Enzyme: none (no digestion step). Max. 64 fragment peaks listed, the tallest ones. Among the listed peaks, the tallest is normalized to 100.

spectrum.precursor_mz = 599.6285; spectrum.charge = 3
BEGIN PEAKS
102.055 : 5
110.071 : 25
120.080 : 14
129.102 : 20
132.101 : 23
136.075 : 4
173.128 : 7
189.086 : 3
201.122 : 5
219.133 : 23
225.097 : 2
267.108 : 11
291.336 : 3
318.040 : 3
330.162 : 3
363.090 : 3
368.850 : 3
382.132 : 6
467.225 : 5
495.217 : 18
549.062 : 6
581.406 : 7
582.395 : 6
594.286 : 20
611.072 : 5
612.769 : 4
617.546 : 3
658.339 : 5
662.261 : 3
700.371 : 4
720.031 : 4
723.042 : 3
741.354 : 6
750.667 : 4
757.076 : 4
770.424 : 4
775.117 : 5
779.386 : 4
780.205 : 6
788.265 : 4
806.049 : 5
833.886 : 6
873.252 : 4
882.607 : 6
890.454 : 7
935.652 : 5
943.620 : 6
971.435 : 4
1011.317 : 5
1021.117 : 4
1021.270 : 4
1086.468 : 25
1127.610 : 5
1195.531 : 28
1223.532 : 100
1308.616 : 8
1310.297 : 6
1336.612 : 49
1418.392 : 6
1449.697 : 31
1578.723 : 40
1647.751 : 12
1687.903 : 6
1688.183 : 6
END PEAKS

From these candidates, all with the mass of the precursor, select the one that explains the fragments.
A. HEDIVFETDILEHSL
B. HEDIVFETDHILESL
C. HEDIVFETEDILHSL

HEDIVFETDHILESL, labeled B.

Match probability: 99%
Assignments: 102.055 E immonium | 110.071 H immonium | 120.080 F immonium | 132.101 y1 | 201.122 y2-H2O | 219.133 y2 | 267.108 b2 | 330.162 y3-H2O | 382.132 b3 | 467.225 a4 | 495.217 b4 | 594.286 b5 | 741.354 b6 | 971.435 b8 | 1086.468 b9 | 1195.531 a10 | 1223.532 b10 | 1308.616 a11 | 1336.612 b11 | 1449.697 b12 | 1578.723 b13 | 1647.751 b14-H2O